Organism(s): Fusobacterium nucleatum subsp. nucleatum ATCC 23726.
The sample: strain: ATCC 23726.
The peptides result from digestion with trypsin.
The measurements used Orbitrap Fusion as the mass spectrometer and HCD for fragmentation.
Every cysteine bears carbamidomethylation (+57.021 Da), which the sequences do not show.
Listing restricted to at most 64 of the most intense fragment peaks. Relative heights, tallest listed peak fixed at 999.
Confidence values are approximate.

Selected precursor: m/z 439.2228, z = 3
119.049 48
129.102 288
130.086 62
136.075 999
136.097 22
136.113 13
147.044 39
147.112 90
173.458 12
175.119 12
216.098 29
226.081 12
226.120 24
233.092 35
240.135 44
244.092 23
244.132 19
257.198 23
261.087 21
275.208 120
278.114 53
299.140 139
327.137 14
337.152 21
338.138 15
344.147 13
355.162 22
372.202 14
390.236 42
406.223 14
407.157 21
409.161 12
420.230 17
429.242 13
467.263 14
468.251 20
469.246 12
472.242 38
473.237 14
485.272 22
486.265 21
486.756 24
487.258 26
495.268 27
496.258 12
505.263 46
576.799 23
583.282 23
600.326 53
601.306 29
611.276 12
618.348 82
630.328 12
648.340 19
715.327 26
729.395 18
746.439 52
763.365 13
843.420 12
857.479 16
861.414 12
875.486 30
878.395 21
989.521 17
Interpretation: YYNEKLDDKK
Conf.: 99%
Alternatives: none found
Mods: none | Mass error: +0.8 ppm | Matched intensity: 77% | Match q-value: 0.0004 | Protein: DegT/DnrJ/EryC1/StrS aminotransferase family protein (degT, D5RFH1) | Neutral mass: 1314.647 Da
Fragment matches: 129.102 [y1-H2O], 130.086 [y1-NH3], 136.075 [imm(Y)], 147.112 [y1], 216.098 [internal-NE-CO], 226.081 [internal-NE-H2O], 244.092 [internal-NE], 244.132 [y4-H2O++], 257.198 [y2-H2O], 275.208 [y2], 278.114 [internal-YN], 299.140 [a2], 327.137 [b2], 344.147 [internal-LDD], 390.236 [y3], 407.157 [internal-YNE], 429.242 [y7-H2O++], 472.242 [internal-KLDD], 485.272 [internal-NEKL], 486.265 [y8-H2O++], 486.756 [y8-NH3++], 487.258 [y8-NH3++ isotope], 495.268 [y8++], 505.263 [y4], 576.799 [y9++], 618.348 [y5], 746.439 [y6], 857.479 [y7-H2O], 875.486 [y7], 989.521 [y8]